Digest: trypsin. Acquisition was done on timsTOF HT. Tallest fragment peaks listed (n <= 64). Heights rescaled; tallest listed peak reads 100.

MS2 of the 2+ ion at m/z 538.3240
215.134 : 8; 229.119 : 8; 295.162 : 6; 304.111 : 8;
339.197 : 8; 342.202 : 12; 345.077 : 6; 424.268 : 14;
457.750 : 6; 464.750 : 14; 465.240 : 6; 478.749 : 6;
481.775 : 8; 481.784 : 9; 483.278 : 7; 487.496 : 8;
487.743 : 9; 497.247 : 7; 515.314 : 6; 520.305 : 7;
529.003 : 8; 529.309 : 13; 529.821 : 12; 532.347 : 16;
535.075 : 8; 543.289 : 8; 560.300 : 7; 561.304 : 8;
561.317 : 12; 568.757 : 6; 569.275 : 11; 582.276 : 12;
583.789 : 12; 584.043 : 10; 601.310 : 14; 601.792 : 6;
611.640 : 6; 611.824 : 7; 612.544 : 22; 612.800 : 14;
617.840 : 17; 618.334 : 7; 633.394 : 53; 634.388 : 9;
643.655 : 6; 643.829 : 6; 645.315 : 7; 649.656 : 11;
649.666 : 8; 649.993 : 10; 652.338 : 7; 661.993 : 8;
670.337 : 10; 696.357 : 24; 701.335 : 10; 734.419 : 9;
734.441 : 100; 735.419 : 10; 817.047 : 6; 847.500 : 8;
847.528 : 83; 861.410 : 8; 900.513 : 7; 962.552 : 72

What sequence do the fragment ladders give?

The precursor at m/z 538.3240 with charge 2+ has a neutral mass of 1074.633 Da.

Stepping through the y ions from the C-terminus, beginning from water plus a proton (19.018):
y? 532.347: +513.329 = a gap, not read here
y? 633.394: +101.047 = T
y? 734.441: +101.047 = T
y? 847.528: +113.087 = L/I
y? 962.552: +115.024 = D
Step from the final y ion to the whole peptide (MH+): 113.09 = L/I

b series (read from the N-terminus; start 1.007, a proton):
b2 229.119: +228.112 = possibly D + L/I, or E + V, or M + P
b3 342.202: +113.083 = L/I
b? 601.310: +259.108 = possibly C(+57.02) + V, or M + Q
Whole peptide (MH+, less water) minus the last b ion: 456.32 = a gap, not read here

The complement of y 532.347 lies 57.01 from b 601.310: G

That gives LDLTTG<456.32>; these steps do not settle the rest. L is written for L/I.

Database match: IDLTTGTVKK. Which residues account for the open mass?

TVKK weighs 456.306, for the gap of 456.32.
Peptide mass: 1074.628 Da (calculated).

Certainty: very high, 99%
Ion assignments:
ion	m/z
y5	532.347
y6	633.394
y7	734.441
y8	847.528
y8(2+)	424.268
y9	962.552
y9(2+)	481.775
b2	229.119
b3	342.202
b6	601.310
y5-17	515.314
precursor-18(2+)	529.309